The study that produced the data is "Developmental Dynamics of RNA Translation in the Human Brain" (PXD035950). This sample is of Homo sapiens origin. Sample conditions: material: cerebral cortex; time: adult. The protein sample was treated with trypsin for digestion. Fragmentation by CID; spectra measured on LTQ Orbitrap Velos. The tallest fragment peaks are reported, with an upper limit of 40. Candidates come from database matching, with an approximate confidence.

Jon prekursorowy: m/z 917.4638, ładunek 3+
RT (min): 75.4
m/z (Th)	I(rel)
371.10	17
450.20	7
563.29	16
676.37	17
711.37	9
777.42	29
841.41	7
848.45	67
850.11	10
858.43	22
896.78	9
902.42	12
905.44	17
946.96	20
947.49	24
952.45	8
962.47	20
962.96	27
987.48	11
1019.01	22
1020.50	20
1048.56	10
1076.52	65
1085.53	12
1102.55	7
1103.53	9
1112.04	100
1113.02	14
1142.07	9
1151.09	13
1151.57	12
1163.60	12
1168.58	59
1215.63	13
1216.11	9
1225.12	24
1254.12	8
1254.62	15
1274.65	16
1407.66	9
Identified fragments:
| m/z | ion |
|---|---|
| 905.44 | y14++ |
| 962.47 | y15++ |
| 1019.01 | y16++ |
| 1076.52 | y17++ |
| 1112.04 | y18++ |
| 1168.58 | y19++ |
| 1225.12 | y20++ |
| 1274.65 | y21++ |
| 850.11 | y21+++ |
| 1215.63 | y9-NH3+ |
| 1103.53 | y18-NH3++ |
| 1216.11 | y20-H2O++ |
| 962.96 | y15++ isotope |
Match: TTVLLADINDFN[Deamidated]TVNEIYKQYFK [long shot] or TTVLLADINDFNTVNEIYKQ[Deamidated]YFK [long shot] or TTVLLADINDFNTVN[Deamidated]EIYKQYFK [long shot] or TTVLLADIN[Deamidated]DFNTVNEIYKQYFK [long shot]
Source protein: 2-iminobutanoate/2-iminopropanoate deaminase (RIDA, P52758) | Residues: 79-101 | Organism: Homo sapiens